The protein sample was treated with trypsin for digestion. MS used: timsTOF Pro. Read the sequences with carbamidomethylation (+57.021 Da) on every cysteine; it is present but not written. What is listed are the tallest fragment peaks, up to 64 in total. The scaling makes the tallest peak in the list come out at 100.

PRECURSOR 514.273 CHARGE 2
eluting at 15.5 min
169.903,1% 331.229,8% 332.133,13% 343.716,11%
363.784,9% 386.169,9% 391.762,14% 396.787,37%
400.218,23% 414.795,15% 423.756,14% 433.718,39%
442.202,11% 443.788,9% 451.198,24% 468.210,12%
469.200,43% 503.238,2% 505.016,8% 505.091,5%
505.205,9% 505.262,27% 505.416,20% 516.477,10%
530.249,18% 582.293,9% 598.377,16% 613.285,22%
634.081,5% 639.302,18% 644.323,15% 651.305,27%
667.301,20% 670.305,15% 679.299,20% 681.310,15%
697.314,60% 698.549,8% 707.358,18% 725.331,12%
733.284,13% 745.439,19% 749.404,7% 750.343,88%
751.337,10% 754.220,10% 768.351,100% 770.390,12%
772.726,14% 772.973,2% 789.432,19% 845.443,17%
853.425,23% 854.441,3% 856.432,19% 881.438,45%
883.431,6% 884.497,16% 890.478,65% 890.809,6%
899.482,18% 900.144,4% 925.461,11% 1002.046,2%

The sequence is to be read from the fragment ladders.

At charge 2+, a precursor m/z of 514.273 gives a neutral mass of 1026.531 Da.

y series, C-terminal end first, starting from the mass of water plus a proton (19.018):
y ion 331.229: +312.211 = a mass that would fit R + R
y ion 789.432: +458.203 = a gap that this step does not resolve
y ion 890.478: +101.046 = T
Taking the last y ion from MH+ leaves 137.06 = H

From the N-terminus, the b series, with one proton (1.007) as its origin:
b ion 469.200: +468.193 = a gap that this step does not resolve
b ion 582.293: +113.093 = L/I
b ion 697.314: +115.021 = D
b ion 768.351: +71.037 = A
b ion 881.438: +113.087 = L/I
Remainder from the last b ion to MH+ minus water: 128.09 = K

Given the precursor mass, the b ion at 469.200 and the y ion at 789.432 break bonds that are 230.09 apart: a mass that would fit E + T

Result: HT{230.09}LDALK, incomplete where a mass is shown. L = Leu or Ile.

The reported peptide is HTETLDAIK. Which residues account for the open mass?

- ET: calculated 230.090, observed 230.09
Peptide mass: 1026.535 Da (calculated).

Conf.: 99%
Labelled peaks: y3 (331.229); b4-H2O (451.198); b4 (469.200); precursor-H2O²⁺ (505.262); b5 (582.293); b6-H2O (679.299); b6 (697.314); b7-H2O (750.343); b7 (768.351); y7 (789.432); b8 (881.438); y8 (890.478)